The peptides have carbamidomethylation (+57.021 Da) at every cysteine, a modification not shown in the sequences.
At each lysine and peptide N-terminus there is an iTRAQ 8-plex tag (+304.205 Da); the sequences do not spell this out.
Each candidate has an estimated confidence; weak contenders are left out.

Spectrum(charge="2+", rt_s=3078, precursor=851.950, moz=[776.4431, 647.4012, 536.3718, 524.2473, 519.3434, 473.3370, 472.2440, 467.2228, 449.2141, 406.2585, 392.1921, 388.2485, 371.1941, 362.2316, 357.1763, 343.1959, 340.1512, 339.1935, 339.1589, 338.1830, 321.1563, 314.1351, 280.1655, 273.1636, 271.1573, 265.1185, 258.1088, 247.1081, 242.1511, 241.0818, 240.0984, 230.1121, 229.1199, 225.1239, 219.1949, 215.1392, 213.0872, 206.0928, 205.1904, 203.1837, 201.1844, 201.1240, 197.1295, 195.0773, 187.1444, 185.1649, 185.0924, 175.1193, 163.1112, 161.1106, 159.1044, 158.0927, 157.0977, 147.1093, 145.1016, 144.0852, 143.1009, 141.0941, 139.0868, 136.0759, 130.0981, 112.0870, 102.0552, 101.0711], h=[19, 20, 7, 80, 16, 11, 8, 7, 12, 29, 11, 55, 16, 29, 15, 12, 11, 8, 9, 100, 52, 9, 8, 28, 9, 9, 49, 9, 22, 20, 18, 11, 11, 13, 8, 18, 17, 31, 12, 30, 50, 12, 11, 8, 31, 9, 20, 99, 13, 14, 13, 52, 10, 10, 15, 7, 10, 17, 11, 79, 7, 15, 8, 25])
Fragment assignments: Q immonium (101.0711), E immonium (102.0552), R-NH3 immonium (112.0870), Y immonium (136.0759), y1-NH3 (158.0927), y1 (175.1193), y2-NH3 (321.1563), y2 (338.1830), internal QEV (357.1763), internal LQE (371.1941), b1 (406.2585), y3-H2O (449.2141), y3 (467.2228), b2 (519.3434), b3 (647.4012), b4 (776.4431)
Suggested sequence: TLQEVLTM[Oxidation]EYR, almost certain
Theoretical neutral mass: 1701.8914 Da
Bond coverage: 7 of 10
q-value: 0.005
From protein: 3-hydroxyisobutyryl-CoA hydrolase, mitochondrial (Hibch, Q5XIE6)
Position in protein: 320-330
Residues whose order the peaks leave open: V5-M8

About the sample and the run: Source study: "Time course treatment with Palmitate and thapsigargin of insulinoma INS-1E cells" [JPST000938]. The sample was sourced from Rattus rattus. Sample conditions: material: INS-1E insulinoma cells; strain: INS-1E. Protein cleavage by trypsin. Spectra were acquired by HCD fragmentation; the instrument was LTQ Orbitrap Velos.